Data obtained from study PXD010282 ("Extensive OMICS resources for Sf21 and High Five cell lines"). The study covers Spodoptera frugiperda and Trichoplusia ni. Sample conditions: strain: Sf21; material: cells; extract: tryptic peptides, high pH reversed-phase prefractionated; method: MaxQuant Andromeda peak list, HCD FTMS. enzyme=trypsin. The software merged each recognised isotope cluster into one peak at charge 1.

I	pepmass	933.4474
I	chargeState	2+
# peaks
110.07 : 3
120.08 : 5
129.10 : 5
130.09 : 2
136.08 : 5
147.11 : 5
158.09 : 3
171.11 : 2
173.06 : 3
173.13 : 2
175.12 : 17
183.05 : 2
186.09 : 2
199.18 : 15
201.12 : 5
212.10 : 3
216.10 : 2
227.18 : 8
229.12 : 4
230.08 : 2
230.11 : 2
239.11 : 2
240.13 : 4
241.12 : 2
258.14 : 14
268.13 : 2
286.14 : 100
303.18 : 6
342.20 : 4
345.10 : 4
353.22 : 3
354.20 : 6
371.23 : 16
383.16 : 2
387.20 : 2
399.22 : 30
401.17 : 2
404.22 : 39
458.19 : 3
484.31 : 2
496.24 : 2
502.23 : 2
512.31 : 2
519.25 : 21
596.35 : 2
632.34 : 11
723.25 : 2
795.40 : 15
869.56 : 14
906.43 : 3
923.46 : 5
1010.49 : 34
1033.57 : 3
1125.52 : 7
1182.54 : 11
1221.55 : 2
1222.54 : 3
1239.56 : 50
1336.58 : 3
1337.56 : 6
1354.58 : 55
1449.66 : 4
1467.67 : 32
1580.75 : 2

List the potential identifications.
GDIIIDGGN(+0.98)SQYIDTQR
Chance of being right: 99%

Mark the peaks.
imm Y = 136.08; y1-NH3 = 158.09; b2 = 173.06; y1 = 175.12; int(II-CO) = 199.18; int(DI-CO) = 201.12; int(TQ-H2O) = 212.10; int(SQ) = 216.10; int(II) = 227.18; int(DI) = 229.12; int(DGG) = 230.08; int(TQ) = 230.11; a3 = 258.14; b3-H2O = 268.13; b3 = 286.14; y2 = 303.18; int(DII) = 342.20; int(DGGN(+0.98)) = 345.10; a4 = 371.23; y3-NH3 = 387.20; b4 = 399.22; y3 = 404.22; a5 = 484.31; y4-NH3 = 502.23; b5 = 512.31; y4 = 519.25; y5 = 632.34; y6 = 795.40; y7-NH3 = 906.43; y7 = 923.46; y8 = 1010.49; y9 = 1125.52; y10 = 1182.54; y11-H2O = 1221.55; y11-NH3 = 1222.54; y11 = 1239.56; y12-H2O = 1336.58; y12-NH3 = 1337.56; y12 = 1354.58; y13-H2O = 1449.66; y13 = 1467.67; y14 = 1580.75

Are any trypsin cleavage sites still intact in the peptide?
Missed sites: 0.

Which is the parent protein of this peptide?
6-phosphogluconate dehydrogenase, decarboxylating (LOC118264560, A0A9R0CXX4, Spodoptera frugiperda), residues 97 to 113 (shared; other genes: 1).

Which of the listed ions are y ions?
y1, y2, y3, y4, y5, y6, y7, y8, y9, y10, y11, y12, y13 and y14.

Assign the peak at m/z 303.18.
The ion at m/z 303.18 is y2, corresponding to the last 2 residues (QR), charge 1+.